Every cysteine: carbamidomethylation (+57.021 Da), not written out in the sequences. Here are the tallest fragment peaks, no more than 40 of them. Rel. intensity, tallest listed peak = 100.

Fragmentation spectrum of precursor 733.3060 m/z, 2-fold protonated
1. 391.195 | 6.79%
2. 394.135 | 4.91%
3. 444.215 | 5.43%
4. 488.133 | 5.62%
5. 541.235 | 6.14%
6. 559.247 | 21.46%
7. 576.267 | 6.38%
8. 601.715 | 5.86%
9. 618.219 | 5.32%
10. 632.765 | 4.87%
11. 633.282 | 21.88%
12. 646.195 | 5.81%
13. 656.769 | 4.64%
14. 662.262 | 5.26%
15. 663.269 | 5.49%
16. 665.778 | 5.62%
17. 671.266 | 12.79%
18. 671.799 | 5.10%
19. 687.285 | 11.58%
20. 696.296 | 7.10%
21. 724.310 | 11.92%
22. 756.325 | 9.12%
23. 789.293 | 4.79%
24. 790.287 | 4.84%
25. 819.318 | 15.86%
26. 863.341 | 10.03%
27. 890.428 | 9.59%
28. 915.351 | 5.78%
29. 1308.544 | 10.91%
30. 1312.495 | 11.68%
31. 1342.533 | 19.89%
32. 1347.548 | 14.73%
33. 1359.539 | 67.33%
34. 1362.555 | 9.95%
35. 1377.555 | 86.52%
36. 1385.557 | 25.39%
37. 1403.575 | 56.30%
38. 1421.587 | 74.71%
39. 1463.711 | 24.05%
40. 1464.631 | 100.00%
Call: no confident match
Measured neutral mass: 1464.597 Da

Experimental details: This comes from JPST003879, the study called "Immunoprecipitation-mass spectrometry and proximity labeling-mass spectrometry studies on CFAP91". Species: Mus musculus. Experimental condition: method: nanoLC-MS/MS, timsTOF Pro. enzyme=trypsin.